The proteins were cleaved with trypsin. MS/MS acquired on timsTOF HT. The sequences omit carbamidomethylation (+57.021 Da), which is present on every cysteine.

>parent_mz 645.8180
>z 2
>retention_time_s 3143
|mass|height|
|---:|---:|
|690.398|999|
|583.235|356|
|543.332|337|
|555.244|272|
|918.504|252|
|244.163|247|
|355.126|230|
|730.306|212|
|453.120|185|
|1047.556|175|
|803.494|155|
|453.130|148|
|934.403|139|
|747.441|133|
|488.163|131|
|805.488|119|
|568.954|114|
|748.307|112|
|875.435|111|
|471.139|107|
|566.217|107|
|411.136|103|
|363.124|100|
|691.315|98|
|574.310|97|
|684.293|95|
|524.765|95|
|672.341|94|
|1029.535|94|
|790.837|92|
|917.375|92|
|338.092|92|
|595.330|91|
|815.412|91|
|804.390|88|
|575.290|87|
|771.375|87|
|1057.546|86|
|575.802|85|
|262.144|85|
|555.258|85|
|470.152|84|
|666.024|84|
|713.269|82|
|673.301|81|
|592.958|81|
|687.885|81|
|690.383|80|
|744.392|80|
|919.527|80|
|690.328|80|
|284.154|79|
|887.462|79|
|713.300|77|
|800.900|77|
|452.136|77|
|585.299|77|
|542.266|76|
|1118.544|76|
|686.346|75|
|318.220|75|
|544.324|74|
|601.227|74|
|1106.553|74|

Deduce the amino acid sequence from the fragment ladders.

Given a precursor m/z of 645.8180 and a charge of 2+, the neutral mass equals 1289.621 Da.

y series, C-terminal end first, starting from the mass of water plus a proton (19.018):
y2 244.163: +225.145 = possibly K + P (order not shown)
y4 543.332: +299.169 = possibly L/I + W (order not shown)
y5 690.398: +147.066 = F
y6 803.494: +113.096 = L/I
y7 918.504: +115.010 = D
y8 1047.556: +129.052 = E
Delta (MH+ - last y): 243.07 = possibly D + Q, or E + N (order not shown)

b series read N-terminus first; origin at a proton (1.007):
b(n) 488.163: +487.156 = a stretch that the mass alone does not identify
b(n) 748.307: +260.144 = possibly F + L/I (order not shown)
b(n) 934.403: +186.096 = W
Subtract the last b ion from the whole peptide (MH+, less water): 338.22 = a stretch that the mass alone does not identify

Between the cleavages of b 934.403 and y 244.163, by the precursor mass: 113.07 = L/I

The steps fix {243.07}EDLFWL{225.145}, where a mass stands for residues that they leave open. L is written for L/I.

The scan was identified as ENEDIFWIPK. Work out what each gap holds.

EN accounts for the 243.07 gap (calc. 243.086).
PK accounts for the 225.145 gap (calc. 225.148).
Its calculated mass is 1289.629 Da, and the precursor gives 1289.621.

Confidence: almost certain, 99%
Peak assignments:
- y(5), 690.398
- b(5)-18, 583.235
- y(4), 543.332
- y(7), 918.504
- y(2), 244.163
- b(3)-18, 355.126
- b(6)-18, 730.306
- y(8), 1047.556
- y(6), 803.494
- b(7), 934.403
- b(4), 488.163
- b(6), 748.307
- b(4)-17, 471.139
- y(8)-18, 1029.535
- b(7)-17, 917.375
- b(4)-18, 470.152